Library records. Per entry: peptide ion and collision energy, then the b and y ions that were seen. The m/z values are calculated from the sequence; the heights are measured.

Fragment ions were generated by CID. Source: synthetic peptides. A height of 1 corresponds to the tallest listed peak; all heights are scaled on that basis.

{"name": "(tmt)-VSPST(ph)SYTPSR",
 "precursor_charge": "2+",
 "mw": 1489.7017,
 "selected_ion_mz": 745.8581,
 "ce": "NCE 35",
 "mz_array": [262.151,312.161,329.239,355.677,359.204,416.271,446.184,460.251,489.700,513.323,538.226,581.742,600.355,623.315,710.347,781.369,868.401,891.361,978.393,1031.465,1075.446,1132.512,1162.478,1316.597],
 "intensity_array": [0.020,0.010,0.140,0.020,0.280,0.230,0.020,0.220,0.030,0.040,0.020,0.100,0.130,0.120,1.000,0.020,0.020,0.040,0.090,0.100,0.100,0.050,0.180,0.100],
 "label": ["y2+","y5++","b1+","y6++","y3+","b2+","y7++","y4+","y8++","b3+","y9++","y10++","b4+","y5+","y6+","b5+","b6+","y7+","y8+","b7+","y9+","b8+","y10+","b10+"]}

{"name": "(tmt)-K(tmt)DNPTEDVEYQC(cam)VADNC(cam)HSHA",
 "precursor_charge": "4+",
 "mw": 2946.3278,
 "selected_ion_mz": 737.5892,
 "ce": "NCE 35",
 "mz_array": [314.146,351.731,363.143,408.753,420.656,433.505,451.205,456.175,457.279,487.859,505.709,507.803,530.874,563.896,572.324,585.724,587.428,602.239,611.235,629.838,645.253,649.754,678.935,679.372,702.455,711.286,725.278,743.893,749.301,787.643,795.807,816.498,825.425,840.305,845.341,878.737,889.454,902.854,907.748,911.342,913.551,953.434,967.376,969.469,1010.411,1017.899,1019.004,1054.522,1066.426,1112.036,1123.447,1170.442,1249.072,1298.500,1317.602,1486.779],
 "intensity_array": [0.031,0.173,0.051,0.041,0.031,0.020,0.031,0.051,0.031,0.010,0.020,0.041,0.031,0.020,0.122,0.061,0.061,0.031,0.071,0.551,0.031,0.112,0.092,0.459,0.163,0.143,0.102,1.000,0.020,0.020,0.041,0.061,0.510,0.204,0.020,0.071,0.418,0.041,0.051,0.469,0.071,0.020,0.010,0.224,0.143,0.020,0.071,0.041,0.031,0.153,0.071,0.112,0.010,0.010,0.020,0.010],
 "label": ["y3+","b2++","y6++","b3++","y7++","y11+++","y4+","y8++","b4++","y12+++","y9++","b5++","y13+++","y14+++","b6++","y10++","b1+","y15+++","y5+","b7++","y16+++","y11++","y17+++","b8++","b2+","y18+++","y6+","b9++","y19+++","y20+++","y13++","b3+","b10++","y7+","y14++","b18+++","b11++","y15++","b19+++","y8+","b4+","b20+++","y16++","b12++","y9+","y17++","b13++","b14++","y18++","b15++","y19++","y10+","b17++","y11+","b18++","b9+"]}

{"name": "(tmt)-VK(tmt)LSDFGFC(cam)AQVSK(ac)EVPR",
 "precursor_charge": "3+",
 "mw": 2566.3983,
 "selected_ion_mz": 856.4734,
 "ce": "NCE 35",
 "mz_array": [272.172,329.239,343.752,371.240,379.214,400.294,428.748,443.810,492.777,500.283,501.323,528.296,574.858,603.368,608.311,670.388,676.903,681.845,686.497,710.356,756.918,757.420,783.890,792.436,799.581,841.404,884.920,886.613,906.000,941.462,949.516,984.547,1001.640,1034.569,1055.584,1099.090,1120.091,1148.708,1197.151,1205.729,1215.615,1352.798,1362.683,1419.705,1512.828,1566.773,1583.866,1681.800,1711.924,1768.832],
 "intensity_array": [0.050,0.070,0.130,0.070,0.020,0.080,0.020,0.110,0.070,0.130,1.000,0.020,0.120,0.320,0.040,0.170,0.380,0.060,0.080,0.100,0.350,0.910,0.170,0.490,0.200,0.410,0.090,0.100,0.340,0.130,0.120,0.310,0.260,0.070,0.310,0.220,0.240,0.260,0.270,0.920,0.170,0.090,0.050,0.080,0.010,0.160,0.020,0.010,0.010,0.010],
 "label": ["y2+","b1+","b2++","y3+","y6++","b3++","y7++","b4++","y8++","y4+","b5++","y9++","b6++","b7++","y10++","y5+","b8++","y11++","b2+","y12++","b9++","y6+","y13++","b10++","b3+","y14++","y15++","b4+","b12++","y16++","b13++","y8+","b5+","b14++","y9+","b15++","y17++","b6+","b17++","b7+","y10+","b8+","y11+","y12+","b9+","y13+","b10+","y14+","b11+","y15+"]}

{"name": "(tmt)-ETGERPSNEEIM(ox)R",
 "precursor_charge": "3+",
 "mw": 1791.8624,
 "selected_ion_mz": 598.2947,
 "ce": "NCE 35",
 "mz_array": [401.716,615.302,646.325,679.823,717.836,736.365,809.883],
 "intensity_array": [1.000,0.667,0.333,1.000,0.333,0.667,0.667],
 "label": ["b5++","b9++","b4+","b10++","y12++","b11++","b12++"]}

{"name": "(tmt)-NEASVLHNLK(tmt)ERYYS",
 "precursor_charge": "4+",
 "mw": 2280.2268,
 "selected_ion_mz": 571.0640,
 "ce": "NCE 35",
 "mz_array": [269.113,344.213,473.256,480.260,490.772,517.954,522.312,537.793,544.293,547.793,550.977,579.988,588.278,594.335,603.667,604.335,617.360,631.325,646.681,651.356,671.714,717.320,719.886,726.069,730.393,776.428,782.964,825.962,843.477,869.478],
 "intensity_array": [0.010,0.020,0.110,0.380,0.090,0.120,0.050,0.170,0.070,0.110,0.070,0.010,0.040,0.150,0.080,0.030,0.050,0.180,0.020,0.600,0.040,0.020,1.000,0.070,0.280,0.390,0.010,0.030,0.190,0.090],
 "label": ["y2+","b1+","b2+","y9+++","b7++","y10+++","b10+++","y6++","b3+","b8++","y11+++","y12+++","y4+","y7++","y13+++","b9++","b12+++","b4+","y14+++","y8++","b13+++","y5+","y9++","b14+++","b5+","y10++","b10++","y11++","b6+","y12++"]}

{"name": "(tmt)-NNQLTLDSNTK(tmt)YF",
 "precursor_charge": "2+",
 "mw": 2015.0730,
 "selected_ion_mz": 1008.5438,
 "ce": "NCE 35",
 "mz_array": [344.213,458.256,586.315,659.348,686.407,699.399,715.890,779.919,787.455,800.446,836.941,844.473,901.498,913.530,926.004,988.530,1028.557,1103.557,1115.589,1216.641,1229.632,1317.689,1330.680,1430.773,1558.831,1672.874],
 "intensity_array": [0.070,0.090,0.280,0.010,0.110,0.240,0.040,0.020,0.110,0.220,0.050,0.690,0.100,0.200,1.000,0.890,0.900,0.280,0.050,0.190,0.070,0.290,0.060,0.140,0.050,0.050],
 "label": ["b1+","b2+","b3+","y9++","y3+","b4+","y10++","y11++","y4+","b5+","y12++","b11++","y5+","b6+","b12++","y6+","b7+","y7+","b8+","y8+","b9+","y9+","b10+","y10+","y11+","y12+"]}

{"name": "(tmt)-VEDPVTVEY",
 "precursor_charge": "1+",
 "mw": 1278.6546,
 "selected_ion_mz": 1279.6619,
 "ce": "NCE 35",
 "mz_array": [458.281,573.308,670.361,707.361,769.429,870.477,951.431,969.545,1098.588],
 "intensity_array": [0.090,1.000,0.030,0.030,0.200,0.200,0.330,0.370,0.620],
 "label": ["b2+","b3+","b4+","y6+","b5+","b6+","y8+","b7+","b8+"]}

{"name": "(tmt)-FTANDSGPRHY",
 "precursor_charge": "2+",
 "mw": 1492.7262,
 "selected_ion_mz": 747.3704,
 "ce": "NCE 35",
 "mz_array": [319.140,377.239,478.286,549.323,559.255,572.294,588.304,629.315,656.833,663.366,716.347,778.393,831.374,865.425,922.447,945.417,1016.454,1019.500,1117.502,1175.601],
 "intensity_array": [0.040,0.060,0.050,0.040,0.020,0.030,0.340,0.040,0.280,0.050,1.000,0.910,0.030,0.040,0.050,0.030,0.040,0.010,0.100,0.040],
 "label": ["y2+","b1+","b2+","b3+","y10++","y4+","b9++","y5+","b10++","b4+","y6+","b5+","y7+","b6+","b7+","y8+","y9+","b8+","y10+","b9+"]}

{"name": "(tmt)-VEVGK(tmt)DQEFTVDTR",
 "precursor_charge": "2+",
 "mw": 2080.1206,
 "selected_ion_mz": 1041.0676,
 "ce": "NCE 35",
 "mz_array": [329.239,391.194,458.281,557.350,591.310,614.371,672.382,738.378,745.916,762.896,796.440,812.431,845.974,867.421,876.952,903.488,954.012,971.629,995.479,1086.656,1110.506,1214.714,1343.757,1467.764,1490.826,1524.786,1591.873,1623.854,1690.942,1752.897,1805.969,1907.016],
 "intensity_array": [0.020,0.010,0.080,0.030,0.030,0.030,0.010,0.110,0.030,0.030,0.070,0.120,0.040,0.050,0.050,0.110,0.080,0.090,0.470,0.770,0.070,0.040,0.150,0.010,0.040,0.080,0.030,0.050,0.040,0.040,1.000,0.030],
 "label": ["b1+","y3+","b2+","b3+","y5+","b4+","b8++","y6+","b9++","y11++","b10++","y12++","b11++","y7+","y13++","b12++","b13++","b5+","y8+","b6+","y9+","b7+","b8+","y10+","b9+","y11+","b10+","y12+","b11+","y13+","b12+","b13+"]}

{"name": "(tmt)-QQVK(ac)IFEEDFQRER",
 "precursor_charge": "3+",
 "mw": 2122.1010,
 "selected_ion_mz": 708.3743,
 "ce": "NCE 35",
 "mz_array": [230.635,294.664,304.162,358.229,368.198,378.234,425.712,434.776,460.263,486.287,490.233,508.311,554.755,572.832,585.356,588.321,628.289,637.353,684.831,694.867,735.390,755.461,768.401,769.884,819.418,832.430,850.417,868.545,883.447,910.481,975.002,979.459,1015.614,1108.502,1144.656,1255.570,1273.699,1388.726,1535.794],
 "intensity_array": [0.110,0.030,0.060,0.080,1.000,0.110,0.250,0.030,0.020,0.140,0.300,0.020,0.060,0.040,0.190,0.020,0.070,0.020,0.080,0.170,0.080,0.420,0.010,0.050,0.120,0.020,0.030,0.390,0.180,0.180,0.780,0.030,0.090,0.010,0.140,0.020,0.070,0.260,0.010],
 "label": ["y3++","y4++","y2+","b1+","y5++","b4++","y6++","b5++","y3+","b2+","y7++","b6++","y8++","b7++","b3+","y4+","y9++","b8++","y10++","b9++","y5+","b4+","b10++","y11++","y12++","b11++","y6+","b5+","y13++","b12++","b13++","y7+","b6+","y8+","b7+","y9+","b8+","b9+","b10+"]}

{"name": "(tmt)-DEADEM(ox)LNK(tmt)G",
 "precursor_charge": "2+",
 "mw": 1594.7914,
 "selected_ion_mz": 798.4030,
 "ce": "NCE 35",
 "mz_array": [345.197,404.233,433.297,474.240,526.268,545.277,547.340,561.787,626.308,660.424,760.887,789.346,807.460,936.502,1049.466,1051.529,1122.566,1163.509,1251.609],
 "intensity_array": [0.219,0.010,0.094,0.177,0.031,0.115,0.104,0.042,0.042,1.000,0.542,1.000,0.083,0.521,0.042,0.073,0.083,0.062,0.104],
 "label": ["b1+","y5++","y2+","b2+","y7++","b3+","y3+","y8++","y9++","y4+","b9++","b5+","y5+","y6+","b7+","y7+","y8+","b8+","y9+"]}

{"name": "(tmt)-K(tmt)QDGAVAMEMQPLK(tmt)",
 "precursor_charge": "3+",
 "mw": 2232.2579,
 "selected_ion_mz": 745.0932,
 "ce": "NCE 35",
 "mz_array": [293.710,357.739,376.276,415.760,444.271,479.790,487.781,489.360,529.324,564.843,586.413,587.428,588.820,630.363,638.354,673.872,694.884,702.383,714.471,715.487,759.896,760.404,823.926,824.434,830.514,845.512,872.960,929.502,958.572,974.554,1057.641,1105.595,1128.678,1176.632,1259.718,1403.759,1519.801],
 "intensity_array": [0.020,0.010,0.170,0.220,0.050,0.060,0.020,0.080,0.160,0.240,1.000,0.630,0.210,0.220,0.010,0.060,0.830,0.320,0.160,0.090,0.030,0.320,0.040,0.840,0.080,0.180,0.050,0.120,0.020,0.060,0.040,0.050,0.030,0.050,0.050,0.050,0.020],
 "label": ["y3++","y4++","y1+","b3++","b4++","b5++","y6++","y2+","b6++","b7++","y3+","b1+","y8++","b8++","y9++","y10++","b9++","y11++","y4+","b2+","y12++","b10++","y13++","b11++","b3+","y5+","b12++","b13++","b5+","y6+","b6+","y7+","b7+","y8+","b8+","y11+","b10+"]}